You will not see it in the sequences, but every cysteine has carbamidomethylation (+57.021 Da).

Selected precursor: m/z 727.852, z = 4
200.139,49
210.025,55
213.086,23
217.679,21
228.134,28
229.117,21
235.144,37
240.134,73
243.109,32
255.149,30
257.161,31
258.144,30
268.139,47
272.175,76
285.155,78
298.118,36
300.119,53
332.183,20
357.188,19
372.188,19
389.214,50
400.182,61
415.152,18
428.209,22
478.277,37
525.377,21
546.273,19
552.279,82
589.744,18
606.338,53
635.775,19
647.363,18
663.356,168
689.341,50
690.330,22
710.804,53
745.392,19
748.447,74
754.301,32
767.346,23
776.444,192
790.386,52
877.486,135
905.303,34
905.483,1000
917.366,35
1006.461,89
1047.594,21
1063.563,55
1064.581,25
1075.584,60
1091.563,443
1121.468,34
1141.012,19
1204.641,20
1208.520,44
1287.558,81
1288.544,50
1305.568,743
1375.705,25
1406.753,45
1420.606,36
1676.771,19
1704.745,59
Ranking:
1) (pyro)-QRPIQGLEWIGNIDPSDSETHYNQK: 99%
Molecular formula: C127H190N36O43
Theoretical neutral mass: 2907.3787 Da
Explained intensity: 83%
Bonds covered: 17 of 24
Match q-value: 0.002
Residues the ladder does not order: Q1-R2, P3-I4, G11-N12, S16-D17, S18-E19, N23-K25
Annotated peaks:
200.139,NI-CO internal
213.086,DP internal
228.134,NI internal
229.117,ID internal
243.109,NQ internal
257.161,y2-H2O
258.144,y2-NH3
268.139,b2
285.155,IGN internal
300.119,DPS internal
332.183,b6^2+
372.188,y3-NH3
389.214,y3
400.182,GNID internal
478.277,b4
552.279,y4
606.338,b5
663.356,b6
689.341,y5
710.804,y12^2+
748.447,a7
767.346,y13^2+
776.444,b7
790.386,y6
877.486,a8
905.483,b8
1006.461,y8
1063.563,a9
1091.563,b9
1204.641,b10
1208.520,y10
1287.558,y11-H2O
1288.544,y11-NH3
1305.568,y11
1375.705,b12
1420.606,y12
1704.745,y15

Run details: The biological source of the sample is Mus musculus. Sample details: strain: C57BL/6J; material: testis; time: 8 weeks of age; extract: calmodulin immunoprecipitation eluate. Protease used: trypsin. The instrument used was Q Exactive HF. Fragment peaks have been charge-reduced to 1+ wherever their charge could be determined.